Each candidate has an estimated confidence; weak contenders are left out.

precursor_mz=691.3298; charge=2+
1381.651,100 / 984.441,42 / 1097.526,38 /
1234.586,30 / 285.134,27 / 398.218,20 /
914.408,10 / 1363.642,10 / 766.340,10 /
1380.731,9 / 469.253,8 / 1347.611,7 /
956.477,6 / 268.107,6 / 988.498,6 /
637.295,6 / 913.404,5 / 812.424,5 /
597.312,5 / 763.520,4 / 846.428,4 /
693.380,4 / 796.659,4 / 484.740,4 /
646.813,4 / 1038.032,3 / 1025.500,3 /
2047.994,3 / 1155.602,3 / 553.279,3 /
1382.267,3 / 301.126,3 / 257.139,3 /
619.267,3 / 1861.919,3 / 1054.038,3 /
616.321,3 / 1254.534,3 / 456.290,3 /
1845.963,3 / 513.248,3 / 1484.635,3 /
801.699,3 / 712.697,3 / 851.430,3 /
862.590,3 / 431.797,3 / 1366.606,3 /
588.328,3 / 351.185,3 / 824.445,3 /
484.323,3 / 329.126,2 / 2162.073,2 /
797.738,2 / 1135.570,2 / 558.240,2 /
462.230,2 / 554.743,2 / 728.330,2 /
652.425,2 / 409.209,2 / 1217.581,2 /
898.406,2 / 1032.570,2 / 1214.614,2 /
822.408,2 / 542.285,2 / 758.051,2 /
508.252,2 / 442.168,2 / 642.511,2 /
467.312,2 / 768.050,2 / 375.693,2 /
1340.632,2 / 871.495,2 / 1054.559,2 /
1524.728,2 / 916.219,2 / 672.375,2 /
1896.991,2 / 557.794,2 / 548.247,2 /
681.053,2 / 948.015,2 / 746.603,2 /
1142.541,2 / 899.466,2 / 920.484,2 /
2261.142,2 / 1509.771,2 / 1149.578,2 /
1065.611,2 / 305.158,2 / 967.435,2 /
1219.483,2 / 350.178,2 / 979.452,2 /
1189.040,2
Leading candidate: FHLAFEEEFGR, probability 99%
Elemental formula: C65H88N16O18
Precursor mass error: -0.9 ppm
Explained intensity: 54%
Backbone bonds with an ion: 7 of 10
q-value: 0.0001
Source protein: Eukaryotic translation initiation factor 3 subunit I (Eif3i, Q9QZD9)
Location: 270-280
Taxon: Mus musculus
Termini: one end was not made by the enzyme
Peaks accounted for: 1381.651 (prec), 984.441 (y8), 1097.526 (y9), 1234.586 (y10), 285.134 (b2), 398.218 (b3), 766.340 (y6), 469.253 (b4), 637.295 (y5), 913.404 (y7), 257.139 (a2), 616.321 (b5), 588.328 (a5), 508.252 (y4)

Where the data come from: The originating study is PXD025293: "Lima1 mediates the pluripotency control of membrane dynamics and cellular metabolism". The material is from Mus musculus. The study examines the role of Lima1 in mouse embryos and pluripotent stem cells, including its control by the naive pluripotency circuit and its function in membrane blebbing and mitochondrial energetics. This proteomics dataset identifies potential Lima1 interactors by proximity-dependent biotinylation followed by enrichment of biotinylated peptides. Enzymatic digestion was performed using trypsin. Acquired on timsTOF Pro. Charge deconvolution was applied to those fragments whose charge was readable.